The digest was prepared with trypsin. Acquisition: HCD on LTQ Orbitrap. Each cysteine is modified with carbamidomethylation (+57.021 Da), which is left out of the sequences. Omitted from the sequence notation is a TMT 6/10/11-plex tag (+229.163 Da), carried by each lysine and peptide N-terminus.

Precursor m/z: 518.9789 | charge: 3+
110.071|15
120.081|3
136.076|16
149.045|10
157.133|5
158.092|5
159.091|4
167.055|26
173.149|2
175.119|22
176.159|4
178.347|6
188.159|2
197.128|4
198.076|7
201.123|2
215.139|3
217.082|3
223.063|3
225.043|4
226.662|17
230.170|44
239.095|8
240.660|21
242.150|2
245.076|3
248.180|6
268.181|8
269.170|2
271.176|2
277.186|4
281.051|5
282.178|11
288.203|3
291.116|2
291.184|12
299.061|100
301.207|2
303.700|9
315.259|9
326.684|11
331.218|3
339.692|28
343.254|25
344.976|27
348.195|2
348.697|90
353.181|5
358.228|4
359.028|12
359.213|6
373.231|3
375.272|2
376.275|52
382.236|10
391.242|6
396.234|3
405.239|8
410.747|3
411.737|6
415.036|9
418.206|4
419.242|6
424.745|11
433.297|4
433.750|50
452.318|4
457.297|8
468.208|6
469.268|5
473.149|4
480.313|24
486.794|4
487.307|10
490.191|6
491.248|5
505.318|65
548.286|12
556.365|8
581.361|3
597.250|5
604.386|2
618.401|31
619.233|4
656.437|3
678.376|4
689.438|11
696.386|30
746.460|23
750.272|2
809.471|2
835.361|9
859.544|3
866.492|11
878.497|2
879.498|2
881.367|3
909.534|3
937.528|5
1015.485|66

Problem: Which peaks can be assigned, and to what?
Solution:
* 110.071 = imm(H)
* 217.082 = TD internal
* 230.170 = whole tag
* 240.660 = b2++
* 242.150 = LGA internal
* 282.178 = b3-H2O++
* 291.184 = b3++
* 315.259 = a1+
* 339.692 = b4-H2O++
* 343.254 = b1+
* 348.697 = b4++
* 359.213 = y8+++
* 376.275 = y1+
* 396.234 = b5-H2O++
* 405.239 = b5++
* 424.745 = b6-H2O++
* 433.750 = b6++
* 452.318 = a2+
* 469.268 = b7++
* 480.313 = b2+
* 487.307 = y2-H2O+
* 505.318 = y2+
* 581.361 = b3+
* 618.401 = y3+
* 678.376 = b4-H2O+
* 689.438 = y4+
* 696.386 = b4+
* 746.460 = y5+
* 809.471 = b5+
* 859.544 = y6+
* 866.492 = b6+
* 909.534 = a7+
* 937.528 = b7+

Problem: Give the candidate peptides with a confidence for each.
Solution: IHTDLGALEK
Assignment confidence: 0.99